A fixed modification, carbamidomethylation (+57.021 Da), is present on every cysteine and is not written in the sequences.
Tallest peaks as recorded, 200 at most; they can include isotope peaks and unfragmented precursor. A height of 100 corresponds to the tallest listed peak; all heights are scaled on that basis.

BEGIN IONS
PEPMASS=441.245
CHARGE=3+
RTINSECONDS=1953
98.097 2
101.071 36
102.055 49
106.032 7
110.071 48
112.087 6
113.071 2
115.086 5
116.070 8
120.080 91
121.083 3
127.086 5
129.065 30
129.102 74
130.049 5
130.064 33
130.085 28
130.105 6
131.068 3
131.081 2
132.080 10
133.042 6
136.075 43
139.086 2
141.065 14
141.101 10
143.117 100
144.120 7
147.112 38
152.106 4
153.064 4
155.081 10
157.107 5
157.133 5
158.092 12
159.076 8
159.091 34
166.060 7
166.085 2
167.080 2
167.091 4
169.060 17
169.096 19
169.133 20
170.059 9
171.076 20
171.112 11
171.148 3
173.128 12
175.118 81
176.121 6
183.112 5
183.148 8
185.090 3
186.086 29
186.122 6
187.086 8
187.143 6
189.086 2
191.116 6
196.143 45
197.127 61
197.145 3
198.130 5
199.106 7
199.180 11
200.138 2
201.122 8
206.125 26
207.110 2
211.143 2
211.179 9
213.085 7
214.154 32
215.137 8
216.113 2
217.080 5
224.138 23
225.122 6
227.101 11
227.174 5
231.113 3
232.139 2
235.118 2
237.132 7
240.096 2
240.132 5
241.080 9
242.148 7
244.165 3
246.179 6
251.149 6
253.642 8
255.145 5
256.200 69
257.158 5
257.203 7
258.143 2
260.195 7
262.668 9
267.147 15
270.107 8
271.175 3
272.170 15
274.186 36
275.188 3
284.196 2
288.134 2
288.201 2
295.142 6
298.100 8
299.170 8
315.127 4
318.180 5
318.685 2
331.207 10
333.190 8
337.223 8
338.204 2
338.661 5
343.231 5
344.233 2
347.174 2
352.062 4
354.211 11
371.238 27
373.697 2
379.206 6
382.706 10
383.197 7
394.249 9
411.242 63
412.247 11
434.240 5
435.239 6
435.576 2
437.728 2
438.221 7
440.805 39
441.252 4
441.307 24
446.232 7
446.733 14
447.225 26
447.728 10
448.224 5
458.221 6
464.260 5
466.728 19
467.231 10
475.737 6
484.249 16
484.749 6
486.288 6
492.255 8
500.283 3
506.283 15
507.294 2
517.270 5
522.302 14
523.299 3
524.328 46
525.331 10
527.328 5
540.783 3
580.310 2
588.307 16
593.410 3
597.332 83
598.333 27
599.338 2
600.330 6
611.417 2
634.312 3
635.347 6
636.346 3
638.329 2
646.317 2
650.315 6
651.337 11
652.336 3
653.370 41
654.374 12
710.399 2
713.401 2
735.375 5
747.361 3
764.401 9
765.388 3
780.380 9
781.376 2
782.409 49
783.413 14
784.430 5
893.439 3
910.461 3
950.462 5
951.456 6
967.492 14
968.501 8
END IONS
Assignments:
* 175.118 = y1
* 274.186 = y2
* 411.242 = y3
* 206.125 = y3++
* 524.328 = y4
* 262.668 = y4++
* 653.370 = y5
* 782.409 = y6
* 910.461 = y7
* 967.492 = y8
* 484.249 = y8++
* 597.332 = y10++
* 242.148 = b2
* 157.107 = y1-H2O
* 158.092 = y1-NH3
* 257.158 = y2-NH3
* 318.180 = y5-H2O++
* 764.401 = y6-H2O
* 765.388 = y6-NH3
* 382.706 = y6-H2O++
* 383.197 = y6-NH3++
* 893.439 = y7-NH3
* 446.733 = y7-H2O++
* 447.225 = y7-NH3++
* 950.462 = y8-NH3
* 475.737 = y8-NH3++
* 224.138 = b2-H2O
* 225.122 = b2-NH3
* 337.223 = b3-H2O
* 338.204 = b3-NH3
* 522.302 = b5-H2O
* 651.337 = b6-H2O
* 780.380 = b7-H2O
* 101.071 = a1
* 214.154 = a2
* 435.239 = precursor-H2O+++
* 284.196 = LLG internal
* 299.170 = LGQ internal
* 315.127 = GQE internal
* 102.055 = Imm-E
* 110.071 = Imm-H
* 112.087 = Imm-R-NH3
* 176.121 = y1 isotope
* 275.188 = y2 isotope
* 318.685 = y5-H2O++ isotope
* 412.247 = y3 isotope
* 435.576 = precursor-H2O+++ isotope
* 447.728 = y7-NH3++ isotope
* 484.749 = y8++ isotope
* 525.331 = y4 isotope
* 652.336 = b6-H2O isotope
* 654.374 = y5 isotope
* 781.376 = b7-H2O isotope
* 783.413 = y6 isotope
* 968.501 = y8 isotope
Rank 1: QLLGQEELHVR
Assignment confidence: very high, 99%
PTMs: none; Chemical formula: C57H96N18O18; Explained intensity: 37%; Bond coverage: 10 of 10; Protein match: TATA-binding protein interacting (TIP20) domain-containing protein (PTTT1_LOCUS8438, A0A8J9X1Z0); Protein's organism: Phaeodactylum tricornutum; Neutral mass: 1320.713 Da; Order not fixed by the main ion series: none
Probably co-isolated: IKEFGPDTTWK, 3+, precursor 441.23. Ions: y1 147.112, y2 333.190, y3 434.240, y5 650.315, y6 747.361, y8 951.456

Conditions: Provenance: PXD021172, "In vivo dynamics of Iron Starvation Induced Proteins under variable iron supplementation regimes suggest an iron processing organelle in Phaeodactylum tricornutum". The sample is from Phaeodactylum tricornutum. The peptides result from digestion with trypsin. Instrument | Q Exactive Plus.